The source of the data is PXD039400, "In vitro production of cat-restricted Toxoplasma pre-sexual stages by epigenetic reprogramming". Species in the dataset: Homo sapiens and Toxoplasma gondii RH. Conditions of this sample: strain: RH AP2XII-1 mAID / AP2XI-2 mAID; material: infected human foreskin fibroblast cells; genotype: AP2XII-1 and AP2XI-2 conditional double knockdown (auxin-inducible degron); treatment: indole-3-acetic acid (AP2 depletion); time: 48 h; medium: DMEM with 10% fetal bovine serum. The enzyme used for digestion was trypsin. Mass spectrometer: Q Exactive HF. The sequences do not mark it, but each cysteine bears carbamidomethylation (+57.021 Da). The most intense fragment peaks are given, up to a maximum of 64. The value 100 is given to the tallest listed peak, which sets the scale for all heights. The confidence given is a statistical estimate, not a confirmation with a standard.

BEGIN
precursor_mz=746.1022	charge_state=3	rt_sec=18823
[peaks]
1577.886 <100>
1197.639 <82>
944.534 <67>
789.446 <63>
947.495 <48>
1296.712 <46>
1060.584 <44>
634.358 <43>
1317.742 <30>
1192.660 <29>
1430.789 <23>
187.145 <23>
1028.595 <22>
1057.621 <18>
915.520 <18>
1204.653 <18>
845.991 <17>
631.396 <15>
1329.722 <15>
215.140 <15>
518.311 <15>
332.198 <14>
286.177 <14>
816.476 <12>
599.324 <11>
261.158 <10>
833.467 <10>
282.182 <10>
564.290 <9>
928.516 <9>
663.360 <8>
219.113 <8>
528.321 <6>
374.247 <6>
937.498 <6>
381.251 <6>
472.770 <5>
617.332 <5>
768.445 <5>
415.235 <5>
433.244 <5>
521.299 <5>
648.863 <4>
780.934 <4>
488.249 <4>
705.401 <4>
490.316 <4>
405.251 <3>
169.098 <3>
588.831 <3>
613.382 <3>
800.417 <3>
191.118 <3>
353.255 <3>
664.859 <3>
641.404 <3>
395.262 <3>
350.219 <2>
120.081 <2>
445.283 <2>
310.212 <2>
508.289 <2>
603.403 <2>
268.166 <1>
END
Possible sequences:
#1 TLAFLLPAIVHINAQPYLNK | 0.99
PTMs: none
Formula: C107H170N26O26
Monoisotopic mass: 2235.2780 Da
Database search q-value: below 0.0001
Measured neutral mass: 2235.285 Da
Residues whose order the peaks leave open: T1-L2, P7-A8, N13-Q15, P16-L18, N19-K20
What each peak is: 120.081 (immonium F), 169.098 (internal PA), 187.145 (a2+), 191.118 (internal AF-CO), 215.140 (b2+), 219.113 (internal AF), 261.158 (y2+), 268.166 (b3-H2O+), 282.182 (internal LPA), 286.177 (b3+), 332.198 (internal LAF), 350.219 (internal IVH), 374.247 (internal FLL), 381.251 (internal PAIV), 405.251 (a4+), 415.235 (b4-H2O+), 433.244 (b4+), 445.283 (internal LAFL), 488.249 (internal PYLN), 518.311 (internal PAIVH), 528.321 (b5-H2O+), 599.324 (y10++), 617.332 (y5-NH3+), 631.396 (internal PAIVHI), 634.358 (y5+), 641.404 (b6-H2O+), 648.863 (y11++), 705.401 (y12++), 780.934 (y14-NH3++), 789.446 (y14++), 845.991 (y15++), 947.495 (y8+), 1060.584 (y9+), 1197.639 (y10+), 1296.712 (y11+), 1577.886 (y14+)